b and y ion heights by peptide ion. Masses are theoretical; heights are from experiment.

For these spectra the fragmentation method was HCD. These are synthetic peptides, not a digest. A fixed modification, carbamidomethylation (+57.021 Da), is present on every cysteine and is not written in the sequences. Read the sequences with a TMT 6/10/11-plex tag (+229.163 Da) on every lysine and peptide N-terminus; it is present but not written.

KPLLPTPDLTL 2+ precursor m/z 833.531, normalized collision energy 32
picco 233.150: 9 y2
picco 346.234: 2 y3
picco 504.355: 6 b5(2+)
picco 554.878: 57 b6(2+)
picco 558.313: 24 y5
picco 587.428: 43 b1
picco 659.361: 1 y6
picco 660.918: 100 b8(2+)
picco 717.460: 34 b9(2+)
picco 756.414: 9 y7
picco 767.984: 18 b10(2+)
picco 797.565: 11 b3
picco 869.498: 2 y8
picco 910.649: 36 b4
picco 1007.702: 1 b5
picco 1079.635: 2 y10
picco 1108.749: 19 b6
picco 1320.829: 3 b8
picco 1433.913: 1 b9

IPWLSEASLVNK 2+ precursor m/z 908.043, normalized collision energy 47
picco 343.254: 100 b1
picco 376.276: 42 y1
picco 440.307: 11 b2
picco 490.319: 42 y2
picco 589.387: 18 y3
picco 626.386: 8 b3
picco 702.471: 7 y4
picco 739.470: 4 b4
picco 789.503: 7 y5
picco 826.502: 2 b5
picco 860.540: 5 y6
picco 955.545: 2 b6
picco 989.583: 1 y7
picco 1026.582: 2 b7
picco 1076.615: 3 y8
picco 1189.699: 2 y9

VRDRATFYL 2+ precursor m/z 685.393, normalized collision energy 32
picco 132.102: 3 y1
picco 295.165: 18 y2
picco 329.239: 9 b1
picco 378.738: 21 b4(2+)
picco 414.256: 6 b5(2+)
picco 464.780: 13 b6(2+)
picco 485.340: 20 b2
picco 521.277: 6 y8(2+)
picco 538.314: 25 b7(2+)
picco 600.367: 66 b3
picco 619.846: 100 b8(2+)
picco 770.420: 77 y6
picco 885.446: 19 y7
picco 1041.548: 8 y8

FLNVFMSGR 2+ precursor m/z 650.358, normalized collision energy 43
picco 175.119: 51 y1
picco 232.140: 13 y2
picco 299.144: 1 y5(2+)
picco 319.172: 15 y3
picco 377.239: 63 b1
picco 450.213: 13 y4
picco 490.323: 30 b2
picco 597.281: 17 y5
picco 604.366: 100 b3
picco 696.350: 10 y6
picco 703.434: 59 b4
picco 810.393: 14 y7
picco 850.502: 22 b5
picco 923.477: 17 y8
picco 981.543: 3 b6
picco 1068.575: 1 b7

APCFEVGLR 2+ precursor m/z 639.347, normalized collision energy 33
picco 175.119: 42 y1
picco 288.203: 3 y2
picco 301.207: 100 b1
picco 345.224: 6 y3
picco 444.293: 41 y4
picco 489.247: 10 y8(2+)
picco 558.291: 12 b3
picco 573.336: 2 y5
picco 705.359: 10 b4
picco 720.404: 6 y6
picco 834.402: 36 b5
picco 880.435: 4 y7
picco 933.470: 10 b6
picco 977.487: 71 y8
picco 990.492: 14 b7
picco 1103.576: 9 b8

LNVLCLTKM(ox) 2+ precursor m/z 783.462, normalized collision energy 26
picco 343.254: 41 b1
picco 457.297: 16 b2
picco 523.311: 9 y2
picco 556.366: 34 b3
picco 624.359: 13 y3
picco 669.450: 24 b4
picco 700.939: 100 b8(2+)
picco 737.443: 11 y4
picco 829.480: 11 b5
picco 897.474: 17 y5
picco 942.564: 7 b6
picco 1010.558: 13 y6
picco 1043.612: 5 b7
picco 1109.626: 4 y7
picco 1223.669: 12 y8

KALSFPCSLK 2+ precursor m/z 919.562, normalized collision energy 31
picco 376.276: 61 y1
picco 489.360: 18 y2
picco 503.328: 7 b5(2+)
picco 551.855: 5 b6(2+)
picco 576.392: 15 y3
picco 587.428: 59 b1
picco 658.465: 23 b2
picco 675.386: 11 b8(2+)
picco 731.928: 12 b9(2+)
picco 771.549: 28 b3
picco 833.475: 100 y5
picco 858.581: 29 b4
picco 980.544: 24 y6
picco 1005.650: 68 b5
picco 1067.576: 38 y7
picco 1180.660: 23 y8
picco 1251.697: 45 y9
picco 1262.733: 9 b7
picco 1349.765: 16 b8
picco 1462.849: 24 b9